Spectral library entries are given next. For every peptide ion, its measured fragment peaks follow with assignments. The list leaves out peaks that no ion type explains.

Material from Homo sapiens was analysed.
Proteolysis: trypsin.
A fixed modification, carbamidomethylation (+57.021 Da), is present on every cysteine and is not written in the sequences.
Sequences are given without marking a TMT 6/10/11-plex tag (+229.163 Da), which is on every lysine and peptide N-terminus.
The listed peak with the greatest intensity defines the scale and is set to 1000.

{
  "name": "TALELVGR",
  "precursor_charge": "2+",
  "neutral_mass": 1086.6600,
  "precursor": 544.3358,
  "mz": [102.054, 112.087, 157.108, 158.092, 175.119, 215.114, 230.170, 232.141, 303.223, 314.178, 374.259, 402.253, 444.292, 515.339, 644.381, 686.422, 757.464, 856.532],
  "RelativeIntensity": [84, 135, 94, 306, 723, 100, 614, 102, 111, 119, 75, 146, 352, 353, 1000, 91, 714, 93],
  "annotation": ["immonium E", "immonium R-NH3", "y1-H2O", "y1-NH3", "y1", "y2-NH3", "whole tag", "y2", "a1", "y3-NH3", "a2", "b2", "y4", "b3", "b4", "y6", "b5", "b6"]
}
Conf.: confident, 99%

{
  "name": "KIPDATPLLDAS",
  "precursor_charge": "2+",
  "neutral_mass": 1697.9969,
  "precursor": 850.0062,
  "mz": [183.149, 187.072, 211.145, 230.170, 439.255, 542.839, 587.425, 591.372, 647.904, 700.511, 912.587, 983.618, 1084.671],
  "RelativeIntensity": [803, 195, 643, 258, 746, 225, 1000, 177, 210, 399, 922, 406, 287],
  "annotation": ["internal IP-CO", "internal DA", "internal IP", "whole tag", "internal PLLD", "b6²⁺", "b1", "b7²⁺", "b8²⁺", "b2", "b4", "b5", "b6"]
}
Conf.: confident, 99%

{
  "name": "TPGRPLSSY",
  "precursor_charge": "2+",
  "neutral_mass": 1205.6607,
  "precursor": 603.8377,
  "mz": [112.087, 136.076, 147.077, 175.072, 182.081, 183.149, 211.144, 230.170, 251.103, 269.114, 280.167, 298.176, 303.223, 311.182, 321.200, 331.218, 361.213, 469.785, 485.292, 504.292, 566.280, 624.367, 722.389, 779.402, 834.501, 859.435, 876.458, 921.536],
  "RelativeIntensity": [86, 167, 92, 83, 334, 331, 136, 1000, 32, 219, 129, 137, 481, 306, 134, 841, 133, 36, 134, 35, 205, 797, 85, 57, 85, 122, 742, 36],
  "annotation": ["immonium R-NH3", "immonium Y", "internal SS-CO", "internal SS", "y1", "internal PL-CO", "internal PL", "whole tag", "y2-H2O", "y2", "internal PLS-H2O", "internal PLS", "a1", "internal PGR", "b4²⁺", "b1", "b5-NH3²⁺", "b7²⁺", "b3", "b8-H2O²⁺", "y5", "b4-NH3", "y6", "y7", "b6-NH3", "y8-NH3", "y8", "b7-NH3"]
}
Conf.: confident, 99%